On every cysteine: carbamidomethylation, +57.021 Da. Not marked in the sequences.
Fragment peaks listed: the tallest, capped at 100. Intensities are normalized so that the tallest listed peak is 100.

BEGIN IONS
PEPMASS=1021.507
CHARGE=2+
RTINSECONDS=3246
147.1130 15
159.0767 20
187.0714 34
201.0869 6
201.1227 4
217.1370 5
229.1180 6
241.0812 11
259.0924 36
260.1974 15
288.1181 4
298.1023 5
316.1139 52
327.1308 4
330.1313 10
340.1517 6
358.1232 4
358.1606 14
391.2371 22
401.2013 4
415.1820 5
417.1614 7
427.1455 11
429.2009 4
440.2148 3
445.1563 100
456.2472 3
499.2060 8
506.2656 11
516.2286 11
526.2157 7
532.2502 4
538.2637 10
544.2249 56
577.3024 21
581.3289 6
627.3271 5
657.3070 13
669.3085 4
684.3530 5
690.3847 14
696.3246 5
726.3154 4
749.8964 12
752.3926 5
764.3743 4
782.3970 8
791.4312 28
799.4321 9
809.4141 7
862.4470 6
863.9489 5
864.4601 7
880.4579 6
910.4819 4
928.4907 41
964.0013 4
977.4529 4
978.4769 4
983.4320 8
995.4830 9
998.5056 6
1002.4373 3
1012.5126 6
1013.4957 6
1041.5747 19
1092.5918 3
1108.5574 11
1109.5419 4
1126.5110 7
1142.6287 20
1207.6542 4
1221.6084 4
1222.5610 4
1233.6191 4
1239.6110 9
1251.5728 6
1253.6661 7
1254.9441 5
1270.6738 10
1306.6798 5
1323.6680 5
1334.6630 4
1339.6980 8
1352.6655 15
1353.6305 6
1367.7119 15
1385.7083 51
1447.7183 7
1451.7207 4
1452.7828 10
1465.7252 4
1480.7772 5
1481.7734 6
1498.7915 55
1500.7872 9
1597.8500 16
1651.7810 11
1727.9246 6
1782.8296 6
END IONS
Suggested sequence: DAEEVIS(fo)QTIHTIADMIK, probability 90%
Explained intensity: 77%; Backbone bonds with an ion: 17 of 17; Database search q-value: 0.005; Observed mass: 2040.999 Da; Order not shown by the fragments: none
Labelled peaks: 445.1563 (b4); 544.2249 (b5); 1498.7915 (y13); 316.1139 (b3); 1385.7083 (y12); 928.4907 (y8); 259.0924 (int(EE)); 187.0714 (b2); 791.4312 (y7); 391.2371 (y3); 577.3024 (y5); 159.0767 (a2); 1142.6287 (y10); 1041.5747 (y9); 1597.8500 (y14); 147.1130 (y1); 1367.7119 (y12-H2O); 260.1974 (y2); 358.1606 (int(EEV)); 690.3847 (y6); 657.3070 (b6); 749.8964 (y13(2+)); 241.0812 (int(EE-H2O)); 516.2286 (a5); 1651.7810 (b15); 427.1455 (b4-H2O); 506.2656 (y4); 1270.6738 (y11); 330.1313 (int(AEE)); 799.4321 (y14(2+)); 983.4320 (b9-H2O); 526.2157 (b5-H2O); 1447.7183 (b13-H2O); 1253.6661 (y11-NH3); 417.1614 (a4); 1782.8296 (b16); 1012.5126 (p-H2O(2+)); 1481.7734 (y13-NH3); 1251.5728 (b11); 201.0869 (int(AE)); 229.1180 (int(EV)); 340.1517 (int(EEV-H2O)); 863.9489 (y15(2+)); 1480.7772 (y13-H2O); 684.3530 (y12-H2O(2+)); 298.1023 (b3-H2O); 627.3271 (y11-NH3(2+)); 964.0013 (y17(2+)); 288.1181 (a3); 201.1227 (int(EV-CO)); 910.4819 (y8-H2O); 1465.7252 (b13); 429.2009 (int(AEEV)); 401.2013 (int(TIAD)); 456.2472 (int(VIS(fo)Q))

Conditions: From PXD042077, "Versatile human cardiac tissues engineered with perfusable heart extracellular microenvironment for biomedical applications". The material is from Sus scrofa domesticus. Sample details: material: decellularized heart extracellular matrix hydrogel. The proteins had been digested by trypsin. Instrument: Q Exactive HF, HCD.